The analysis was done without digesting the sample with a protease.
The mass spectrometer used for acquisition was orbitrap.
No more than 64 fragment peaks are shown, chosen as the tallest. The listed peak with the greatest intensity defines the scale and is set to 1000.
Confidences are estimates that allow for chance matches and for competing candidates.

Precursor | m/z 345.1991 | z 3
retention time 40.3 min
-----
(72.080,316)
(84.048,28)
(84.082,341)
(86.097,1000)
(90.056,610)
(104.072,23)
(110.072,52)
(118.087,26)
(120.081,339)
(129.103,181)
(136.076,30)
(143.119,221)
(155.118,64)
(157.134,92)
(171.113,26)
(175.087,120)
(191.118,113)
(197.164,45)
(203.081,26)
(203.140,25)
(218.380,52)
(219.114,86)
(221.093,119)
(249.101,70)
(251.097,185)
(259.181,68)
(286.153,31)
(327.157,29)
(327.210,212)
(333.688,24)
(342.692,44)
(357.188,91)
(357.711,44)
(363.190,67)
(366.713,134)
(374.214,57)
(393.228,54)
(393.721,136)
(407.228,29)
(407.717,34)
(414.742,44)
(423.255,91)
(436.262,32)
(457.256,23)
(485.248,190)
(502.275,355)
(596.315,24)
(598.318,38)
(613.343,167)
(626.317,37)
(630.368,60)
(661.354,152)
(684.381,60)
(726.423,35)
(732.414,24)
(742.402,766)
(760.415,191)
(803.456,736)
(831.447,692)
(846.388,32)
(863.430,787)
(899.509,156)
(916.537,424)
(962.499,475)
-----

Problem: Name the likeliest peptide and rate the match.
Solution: REAQKFALA
Posterior probability: 0.99

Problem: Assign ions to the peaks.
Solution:
84.082 immonium K-NH3
86.097 immonium L/I
90.056 y1
120.081 immonium F
203.140 y2
286.153 b2
357.188 b3
407.228 b7-H2O 2+
407.717 b7-NH3 2+
457.256 a4
485.248 b4
596.315 b5-NH3
613.343 b5
732.414 a6
742.402 b6-H2O
760.415 b6
803.456 a7
831.447 b7

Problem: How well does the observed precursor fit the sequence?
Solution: A theoretical m/z of 345.1978 puts the error at +3.7 ppm.

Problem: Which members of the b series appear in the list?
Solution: b2, b3, b4, b5, b6 and b7.

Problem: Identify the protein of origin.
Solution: Transmembrane protein 177 (TMEM177, Q53S58), residues 147 to 155.